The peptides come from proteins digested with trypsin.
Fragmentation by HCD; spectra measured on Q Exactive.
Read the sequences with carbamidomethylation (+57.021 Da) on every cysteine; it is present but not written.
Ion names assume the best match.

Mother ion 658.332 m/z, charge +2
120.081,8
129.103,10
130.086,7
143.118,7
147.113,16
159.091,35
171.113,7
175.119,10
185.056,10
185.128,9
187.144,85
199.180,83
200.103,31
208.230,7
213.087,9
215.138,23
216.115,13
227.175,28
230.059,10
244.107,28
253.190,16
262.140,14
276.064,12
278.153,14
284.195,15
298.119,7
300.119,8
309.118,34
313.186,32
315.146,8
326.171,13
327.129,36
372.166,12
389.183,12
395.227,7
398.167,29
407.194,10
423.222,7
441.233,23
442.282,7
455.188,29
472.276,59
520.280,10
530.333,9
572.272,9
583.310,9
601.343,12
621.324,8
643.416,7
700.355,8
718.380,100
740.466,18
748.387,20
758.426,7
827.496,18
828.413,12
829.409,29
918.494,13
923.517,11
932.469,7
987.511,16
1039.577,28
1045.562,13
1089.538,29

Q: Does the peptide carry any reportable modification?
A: Yes, this peptide carries cyclisation to pyroglutamate on the N-terminus.

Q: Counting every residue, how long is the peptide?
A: It has 12 residues.

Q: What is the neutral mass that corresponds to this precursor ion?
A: Result 1314.649 Da; calc: (m/z − 1.00728) × 2.

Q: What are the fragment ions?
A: Imm-F = 120.08, y1-H2O = 129.10, y1-NH3 = 130.09, y1 = 147.11, y2 = 262.14, b3-H2O = 309.12, int PLD = 326.17, b3 = 327.13, b4 = 398.17, b5 = 455.19, y4 = 472.28, y5-H2O = 583.31, y6 = 748.39, y8 = 918.49

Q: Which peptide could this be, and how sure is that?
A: {"[-17.0265]-QSQAGIFEPLDK": "high, 99%"}